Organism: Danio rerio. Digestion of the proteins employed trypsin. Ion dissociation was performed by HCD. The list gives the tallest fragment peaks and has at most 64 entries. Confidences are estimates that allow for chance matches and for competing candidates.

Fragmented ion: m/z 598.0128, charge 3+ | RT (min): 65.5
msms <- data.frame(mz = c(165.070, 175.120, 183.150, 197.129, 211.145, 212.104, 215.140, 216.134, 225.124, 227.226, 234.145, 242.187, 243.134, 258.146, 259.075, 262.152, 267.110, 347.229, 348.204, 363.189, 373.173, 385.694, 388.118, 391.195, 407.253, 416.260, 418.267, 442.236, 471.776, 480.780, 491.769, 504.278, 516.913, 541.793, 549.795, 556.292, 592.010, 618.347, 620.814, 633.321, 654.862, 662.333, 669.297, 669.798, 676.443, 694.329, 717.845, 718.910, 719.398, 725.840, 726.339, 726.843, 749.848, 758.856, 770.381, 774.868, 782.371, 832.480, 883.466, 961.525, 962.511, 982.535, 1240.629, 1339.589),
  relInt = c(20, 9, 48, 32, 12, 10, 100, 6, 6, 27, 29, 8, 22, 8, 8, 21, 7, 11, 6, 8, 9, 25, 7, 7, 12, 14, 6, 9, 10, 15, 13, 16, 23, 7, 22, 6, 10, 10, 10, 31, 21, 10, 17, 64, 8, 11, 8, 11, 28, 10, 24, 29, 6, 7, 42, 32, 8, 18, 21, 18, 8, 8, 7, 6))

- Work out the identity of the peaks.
  234.145 -> y2; 347.229 -> y3; 418.267 -> y4; 618.347 -> y6; 719.398 -> y7; 832.480 -> y8; 961.525 -> y9; 549.795 -> y10^2; 654.862 -> y12^2; 718.910 -> y13^2; 243.134 -> b2; 416.260 -> b7^2; 480.780 -> b8^2; 216.134 -> y2-H2O; 225.124 -> b2-H2O; 676.443 -> b6-H2O; 407.253 -> b7-H2O^2; 471.776 -> b8-H2O^2; 215.140 -> a2; 592.010 -> precursor-H2O^3; 348.204 -> int. PIH; 373.173 -> int. TAEA

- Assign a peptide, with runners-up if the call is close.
  ELLKPIHEITAEAISK, probability 99%